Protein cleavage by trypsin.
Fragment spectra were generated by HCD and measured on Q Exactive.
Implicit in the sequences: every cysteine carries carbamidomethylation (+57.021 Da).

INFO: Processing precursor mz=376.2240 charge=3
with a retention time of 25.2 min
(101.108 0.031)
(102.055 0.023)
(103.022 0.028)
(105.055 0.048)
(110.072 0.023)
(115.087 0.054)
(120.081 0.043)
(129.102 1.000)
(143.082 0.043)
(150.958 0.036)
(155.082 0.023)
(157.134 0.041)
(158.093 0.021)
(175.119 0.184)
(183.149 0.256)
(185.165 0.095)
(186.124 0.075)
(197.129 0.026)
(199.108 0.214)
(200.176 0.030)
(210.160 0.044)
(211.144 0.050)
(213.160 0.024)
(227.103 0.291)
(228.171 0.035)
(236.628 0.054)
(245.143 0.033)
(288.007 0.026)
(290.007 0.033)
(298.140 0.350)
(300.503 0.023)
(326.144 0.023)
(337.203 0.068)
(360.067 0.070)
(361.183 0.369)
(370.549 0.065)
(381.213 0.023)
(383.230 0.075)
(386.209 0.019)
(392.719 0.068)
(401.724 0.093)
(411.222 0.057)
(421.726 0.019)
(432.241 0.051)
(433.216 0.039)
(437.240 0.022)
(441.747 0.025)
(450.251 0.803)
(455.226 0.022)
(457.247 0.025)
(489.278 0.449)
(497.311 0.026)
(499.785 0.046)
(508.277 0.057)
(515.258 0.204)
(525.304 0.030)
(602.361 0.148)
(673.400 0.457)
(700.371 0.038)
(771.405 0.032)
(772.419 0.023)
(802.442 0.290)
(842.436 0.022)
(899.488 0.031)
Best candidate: KVPEAIKGER
Match probability: 0.99
Modified residues: none | Precursor error: -0.4 ppm | Explained intensity: 65% | Bond coverage: 8 of 9 | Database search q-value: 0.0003 | Observed mass: 1125.650 Da
Assignments: 175.119 y_1; 361.183 y_3; 489.278 y_4; 245.143 y_4++; 602.361 y_5; 673.400 y_6; 337.203 y_6++; 802.442 y_7; 401.724 y_7++; 899.488 y_8; 450.251 y_8++; 300.503 y_8+++; 499.785 y_9++; 228.171 b_2; 525.304 b_5; 158.093 y_1-NH3; 236.628 y_4-NH3++; 392.719 y_7-H2O++; 210.160 b_2-H2O; 211.144 b_2-NH3; 437.240 b_4-NH3; 508.277 b_5-NH3; 101.108 a_1; 200.176 a_2; 497.311 a_5; 370.549 precursor-NH3+++; 186.124 internal KG; 197.129 internal VP; 199.108 internal PE-CO; 227.103 internal PE; 298.140 internal PEA; 411.222 internal PEAI; 102.055 imm E